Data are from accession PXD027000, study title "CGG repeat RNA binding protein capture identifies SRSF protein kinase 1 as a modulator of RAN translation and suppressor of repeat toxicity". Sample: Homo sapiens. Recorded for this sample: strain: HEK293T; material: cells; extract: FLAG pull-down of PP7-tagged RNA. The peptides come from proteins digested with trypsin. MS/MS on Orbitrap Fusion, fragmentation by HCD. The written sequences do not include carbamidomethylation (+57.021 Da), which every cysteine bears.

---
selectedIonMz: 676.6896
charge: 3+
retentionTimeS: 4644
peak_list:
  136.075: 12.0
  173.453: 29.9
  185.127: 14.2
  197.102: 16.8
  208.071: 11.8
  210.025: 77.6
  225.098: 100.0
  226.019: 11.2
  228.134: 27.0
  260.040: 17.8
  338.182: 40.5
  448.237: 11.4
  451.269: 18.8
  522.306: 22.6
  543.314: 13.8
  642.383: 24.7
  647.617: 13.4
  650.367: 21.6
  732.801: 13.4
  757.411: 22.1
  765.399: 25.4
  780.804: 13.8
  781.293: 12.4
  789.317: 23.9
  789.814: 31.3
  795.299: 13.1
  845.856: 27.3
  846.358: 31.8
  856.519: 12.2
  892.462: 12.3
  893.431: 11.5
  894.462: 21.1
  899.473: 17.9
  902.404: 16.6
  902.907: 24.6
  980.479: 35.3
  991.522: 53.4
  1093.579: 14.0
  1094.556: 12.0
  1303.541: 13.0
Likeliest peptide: VQEQVHTLLSQDQAQAAR(+6.02)
Chance of being right: 90%
Monoisotopic mass: 2027.0491 Da | Precursor mass error: -1.1 ppm | Cleavages seen: 7 of 17 | From protein: Cytoskeleton-associated protein 4 (CKAP4, Q07065) | Position in protein: 506-523 | Organism: Homo sapiens | Residues whose order the peaks leave open: V1-Q2, E3-L8, S10-Q11, Q15-R18
Peak labels: 980.479: y9, 228.134: b2, 765.399: y7, 522.306: y5, 650.367: y6, 451.269: y4, 1093.579: y10, 892.462: y16-NH3^2